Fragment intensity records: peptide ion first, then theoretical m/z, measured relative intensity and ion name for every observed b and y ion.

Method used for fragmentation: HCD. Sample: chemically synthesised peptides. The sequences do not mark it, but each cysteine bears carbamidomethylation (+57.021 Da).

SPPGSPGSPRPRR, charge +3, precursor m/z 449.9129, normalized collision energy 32
175.119 17 y1
185.092 10 b2
505.286 4 y9++
533.797 16 y10++
582.323 100 y11++

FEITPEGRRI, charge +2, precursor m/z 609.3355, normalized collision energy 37
277.118 100 b2
288.203 7 y2
364.214 14 y6++
390.202 11 b3
414.738 19 y7++
444.304 1 y3
471.280 20 y8++
491.250 7 b4
501.326 8 y4
535.801 7 y9++
543.788 6 b9++
727.421 20 y6
828.469 12 y7
930.468 2 b8
941.553 7 y8
1070.595 2 y9

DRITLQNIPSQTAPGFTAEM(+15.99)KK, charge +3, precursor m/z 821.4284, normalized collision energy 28
147.113 16 y1
364.208 8 b6++
421.230 17 b7++
422.243 6 y3
477.772 13 b8++
486.267 7 b4
512.760 62 y9++
548.279 13 y10++
551.286 3 y4
598.803 3 y11++
599.351 10 b5
622.323 7 y5
684.367 11 b12++
723.371 15 y6
727.410 22 b6
754.874 37 y14++
841.453 63 b7
954.537 100 b8
956.500 5 b18++
1024.513 86 y9
1095.550 16 y10
1196.598 11 y11
1438.765 6 b13
1508.741 6 y14